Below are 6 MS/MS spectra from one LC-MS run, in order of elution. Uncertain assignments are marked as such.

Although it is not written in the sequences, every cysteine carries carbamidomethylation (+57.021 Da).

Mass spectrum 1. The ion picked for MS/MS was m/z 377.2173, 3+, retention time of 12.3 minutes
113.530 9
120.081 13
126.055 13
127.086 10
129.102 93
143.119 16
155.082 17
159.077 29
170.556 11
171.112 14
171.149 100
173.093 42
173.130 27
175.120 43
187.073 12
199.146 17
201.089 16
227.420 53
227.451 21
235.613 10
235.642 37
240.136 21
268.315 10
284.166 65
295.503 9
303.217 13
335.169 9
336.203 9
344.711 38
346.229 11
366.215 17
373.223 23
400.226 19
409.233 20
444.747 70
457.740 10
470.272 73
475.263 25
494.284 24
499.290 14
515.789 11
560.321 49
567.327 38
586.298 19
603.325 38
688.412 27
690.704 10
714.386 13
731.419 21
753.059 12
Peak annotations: 171.15 a_2, 175.12 y_1, 199.15 b_2, 366.22 y_5²⁺, 457.74 y_7-NH3²⁺, 475.26 y_3, 515.79 y_8²⁺, 586.30 y_4-NH3, 603.33 y_4, 714.39 y_5-NH3, 731.42 y_5
Call: VVAEKQEK[+43.0058]R 0.75
Measured neutral mass: 1128.630 Da

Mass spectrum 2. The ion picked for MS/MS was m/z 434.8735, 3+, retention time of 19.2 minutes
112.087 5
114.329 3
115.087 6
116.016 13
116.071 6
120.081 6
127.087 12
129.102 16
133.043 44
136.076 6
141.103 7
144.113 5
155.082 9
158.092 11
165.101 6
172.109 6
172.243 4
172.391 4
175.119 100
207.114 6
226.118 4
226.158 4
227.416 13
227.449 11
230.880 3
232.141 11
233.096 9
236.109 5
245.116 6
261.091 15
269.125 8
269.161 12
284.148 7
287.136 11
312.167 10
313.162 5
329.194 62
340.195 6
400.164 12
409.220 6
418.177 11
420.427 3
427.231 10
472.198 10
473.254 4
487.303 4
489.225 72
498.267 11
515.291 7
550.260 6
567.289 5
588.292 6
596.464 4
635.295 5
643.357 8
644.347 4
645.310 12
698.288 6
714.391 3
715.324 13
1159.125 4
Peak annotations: 112.09 R-NH3 immonium, 127.09 int PG-CO, 133.04 C(cam) immonium, 155.08 int PG, 158.09 y_1-NH3, 165.10 y_3²⁺, 175.12 y_1, 226.16 int PK, 232.14 y_2, 245.12 y_4²⁺, 312.17 y_3-NH3, 329.19 y_3, 340.20 b_3, 409.22 b_4-H2O, 427.23 b_4, 472.20 y_4-NH3, 489.23 y_4, 498.27 b_5, 588.29 y_5, 645.31 y_6, 698.29 b_7-NH3, 715.32 b_7
Call: [+43.0058]-APKSACGVCPGR 0.60 / APK[+43.0058]SACGVCPGR 0.30
Too few site-determining ions to place the modification firmly.
Measured neutral mass: 1301.599 Da

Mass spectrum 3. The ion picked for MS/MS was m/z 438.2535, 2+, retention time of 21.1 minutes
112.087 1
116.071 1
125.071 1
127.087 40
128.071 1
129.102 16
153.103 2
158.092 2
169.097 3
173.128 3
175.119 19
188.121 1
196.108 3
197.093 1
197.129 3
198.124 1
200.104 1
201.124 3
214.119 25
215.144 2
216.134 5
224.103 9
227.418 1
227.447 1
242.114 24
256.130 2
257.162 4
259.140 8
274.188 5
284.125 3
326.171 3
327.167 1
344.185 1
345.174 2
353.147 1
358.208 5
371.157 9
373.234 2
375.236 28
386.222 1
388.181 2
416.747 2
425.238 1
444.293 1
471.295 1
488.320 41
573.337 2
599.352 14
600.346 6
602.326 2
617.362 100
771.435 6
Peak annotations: 112.09 R-NH3 immonium, 158.09 y_1-NH3, 173.13 int TV-CO, 175.12 y_1, 201.12 int TV, 242.11 b_2-NH3, 257.16 y_2-NH3, 259.14 b_2, 274.19 y_2, 326.17 int EIT-H2O, 344.19 int EIT, 358.21 y_3-NH3, 371.16 b_3-NH3, 375.24 y_3, 386.22 y_6-NH3²⁺, 388.18 b_3, 471.30 y_4-NH3, 488.32 y_4, 599.35 y_5-H2O, 617.36 y_5, 771.44 y_6-NH3
Call: SK[+43.0058]EITVR 0.80 / [+43.0058]-SKEITVR 0.05
Too few site-determining ions to place the modification firmly.
Measured neutral mass: 874.492 Da

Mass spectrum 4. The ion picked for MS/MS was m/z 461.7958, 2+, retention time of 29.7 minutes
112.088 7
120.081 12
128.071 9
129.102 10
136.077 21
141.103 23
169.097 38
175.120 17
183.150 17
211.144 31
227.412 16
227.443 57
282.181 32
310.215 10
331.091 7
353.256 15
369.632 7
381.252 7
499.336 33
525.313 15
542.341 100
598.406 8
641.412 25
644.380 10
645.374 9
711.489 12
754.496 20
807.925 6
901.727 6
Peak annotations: 112.09 R-NH3 immonium, 141.10 a_2, 169.10 b_2, 175.12 y_1, 183.15 int PL-CO, 211.14 int PL, 282.18 b_3, 310.22 int PLV, 353.26 a_4, 381.25 b_4, 525.31 y_4-NH3, 542.34 y_4, 641.41 y_5, 754.50 y_6
Call: APLVPK[+43.0058]VR 0.85
Mass error: +1.1 ppm | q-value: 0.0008 | Measured neutral mass: 921.577 Da

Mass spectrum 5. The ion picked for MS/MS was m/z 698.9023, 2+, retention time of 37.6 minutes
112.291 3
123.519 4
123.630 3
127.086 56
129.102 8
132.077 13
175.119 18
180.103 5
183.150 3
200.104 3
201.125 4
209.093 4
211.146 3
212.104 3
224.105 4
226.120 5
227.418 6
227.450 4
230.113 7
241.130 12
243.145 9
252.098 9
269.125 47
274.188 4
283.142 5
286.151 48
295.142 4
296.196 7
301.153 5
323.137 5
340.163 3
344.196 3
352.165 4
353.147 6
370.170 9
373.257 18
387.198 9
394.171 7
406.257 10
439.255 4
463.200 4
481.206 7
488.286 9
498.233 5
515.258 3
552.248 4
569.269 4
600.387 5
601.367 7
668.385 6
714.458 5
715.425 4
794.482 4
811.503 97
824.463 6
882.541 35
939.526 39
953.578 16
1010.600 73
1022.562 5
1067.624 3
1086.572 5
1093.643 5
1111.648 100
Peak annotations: 175.12 y_1, 183.15 int PI-CO, 200.10 int GAA, 211.15 int PI, 212.10 int TGA-H2O, 230.11 int TGA, 269.13 b_2-NH3, 274.19 y_2, 286.15 b_2, 301.15 int TGAA, 370.17 b_3-NH3, 373.26 y_3, 387.20 b_3, 406.26 y_7²⁺, 439.26 int PIID, 488.29 y_4, 498.23 b_5-NH3, 515.26 b_5, 569.27 b_6-NH3, 601.37 y_5, 714.46 y_6, 794.48 y_7-NH3, 811.50 y_7, 882.54 y_8, 953.58 y_9, 1010.60 y_10, 1093.64 y_11-H2O, 1111.65 y_11
Call: NK[+43.0058]TGAAPIIDVVR 0.90
Mass error: +4.7 ppm | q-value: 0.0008 | Measured neutral mass: 1395.790 Da

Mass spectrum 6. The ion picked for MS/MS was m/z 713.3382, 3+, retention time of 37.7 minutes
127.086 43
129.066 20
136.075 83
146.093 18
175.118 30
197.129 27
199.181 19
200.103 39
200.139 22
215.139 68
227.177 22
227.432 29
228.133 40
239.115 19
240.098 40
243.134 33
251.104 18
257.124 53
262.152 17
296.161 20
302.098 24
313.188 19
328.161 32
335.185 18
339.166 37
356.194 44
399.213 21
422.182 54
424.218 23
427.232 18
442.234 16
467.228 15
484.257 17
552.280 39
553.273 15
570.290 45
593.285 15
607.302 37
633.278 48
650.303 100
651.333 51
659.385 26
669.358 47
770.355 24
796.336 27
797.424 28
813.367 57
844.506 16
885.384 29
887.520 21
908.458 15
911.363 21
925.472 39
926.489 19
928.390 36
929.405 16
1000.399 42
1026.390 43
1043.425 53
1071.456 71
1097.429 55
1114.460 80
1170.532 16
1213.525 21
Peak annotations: 136.08 Y immonium, 175.12 y_1, 200.10 int AQ, 200.14 int QV-CO, 215.14 a_2, 228.13 int QV, 243.13 b_2, 257.12 int QQ, 262.15 y_2, 296.16 b_3-H2O, 302.10 int ADD, 313.19 int LAQ, 328.16 int AQQ, 356.19 int QQV, 422.18 y_3, 424.22 b_4-H2O, 427.23 int AQQV, 442.23 b_4, 552.28 b_5-H2O, 570.29 b_5, 593.29 y_4, 633.28 y_5-NH3, 650.30 y_5, 669.36 b_6, 796.34 y_6-NH3, 797.42 b_7, 813.37 y_6, 908.46 b_8-NH3, 911.36 y_7-NH3, 925.47 b_8, 928.39 y_7, 1026.39 y_8-NH3, 1043.43 y_8, 1097.43 y_9-NH3, 1114.46 y_9, 1213.53 y_10
Call: ELAQQVQQVADDYGK[+43.0058]CSR 0.90
Mass error: +3.2 ppm | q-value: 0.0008 | Measured neutral mass: 2136.993 Da

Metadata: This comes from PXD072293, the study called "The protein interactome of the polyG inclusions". Sample from Homo sapiens. The sample: strain: HEK293T; material: cells; genotype: nuclear polyG-EGFP overexpression; treatment: transfection with polyG-EGFP plasmid; time: 48 hours post transfection; extract: purified sarcosyl-insoluble inclusion fraction. Digestion: trypsin. The spectra come from timsTOF Pro, and fragmentation was by HCD.